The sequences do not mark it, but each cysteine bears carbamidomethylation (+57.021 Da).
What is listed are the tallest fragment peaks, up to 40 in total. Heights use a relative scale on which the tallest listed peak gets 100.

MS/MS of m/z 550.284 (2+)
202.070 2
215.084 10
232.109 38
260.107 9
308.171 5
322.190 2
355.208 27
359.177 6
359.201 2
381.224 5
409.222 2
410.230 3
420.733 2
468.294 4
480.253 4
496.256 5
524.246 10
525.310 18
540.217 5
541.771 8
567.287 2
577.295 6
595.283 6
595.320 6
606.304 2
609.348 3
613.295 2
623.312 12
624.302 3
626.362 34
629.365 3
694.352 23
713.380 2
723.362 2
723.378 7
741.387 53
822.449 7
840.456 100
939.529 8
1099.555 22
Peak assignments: 355.208 y3 +HAK, 468.294 y4 +I, 525.310 y5 +G, 626.362 y6 +T, 741.387 y7 +D, 840.456 y8 +V, 420.733 y8^2, 939.529 y9 +V, 260.107 b2 +CV, 359.177 b3 +V, 723.378 y7-H2O, 822.449 y8-H2O, 232.109 a2, 541.771 p-NH3^2, 1099.555 p, 308.171 int GIH, 322.190 int IHA, 409.222 int TGIH
Leading candidate: CVVDTGIHAK
Confidence in the match: 0.99
Elemental formula: C46H78N14O15S
Monoisotopic mass: 1098.5492 Da
Intensity explained: 75%
Bond coverage: 7 of 9
Protein's organism: Caulobacter vibrioides
Precursor neutral mass: 1098.553 Da
Order not fixed by the main ion series: H8-K10

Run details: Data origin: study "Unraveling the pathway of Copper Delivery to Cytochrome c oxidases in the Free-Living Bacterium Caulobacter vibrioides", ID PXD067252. Sample origin: Caulobacter vibrioides NA1000. Sample details: strain: NA1000; material: whole cells. Cleaved with trypsin. These spectra were measured on timsTOF Pro.